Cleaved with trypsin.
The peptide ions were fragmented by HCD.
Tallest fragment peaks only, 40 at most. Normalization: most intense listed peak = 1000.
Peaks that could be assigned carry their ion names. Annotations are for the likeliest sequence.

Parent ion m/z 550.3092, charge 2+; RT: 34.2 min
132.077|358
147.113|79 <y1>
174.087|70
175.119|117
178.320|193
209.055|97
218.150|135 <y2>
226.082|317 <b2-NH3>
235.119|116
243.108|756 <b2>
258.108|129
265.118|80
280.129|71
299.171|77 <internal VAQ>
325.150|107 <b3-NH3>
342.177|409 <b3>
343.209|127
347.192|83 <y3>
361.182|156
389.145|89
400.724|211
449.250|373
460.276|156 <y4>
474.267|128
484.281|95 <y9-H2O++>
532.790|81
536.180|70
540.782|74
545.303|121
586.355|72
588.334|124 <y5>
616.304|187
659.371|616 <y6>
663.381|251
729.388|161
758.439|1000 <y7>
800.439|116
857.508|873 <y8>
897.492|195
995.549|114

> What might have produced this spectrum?
NQVVAQLEAK
Chance of being right: 0.99
Not ruled out: none found

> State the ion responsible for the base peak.
m/z 758.439 = y7; the last 7 residues (VAQLEAK), charge 1+.

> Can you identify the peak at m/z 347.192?
m/z 347.192 is y3: the last 3 residues (EAK), charge 1+.

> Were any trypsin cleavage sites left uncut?
Missed cleavages: none.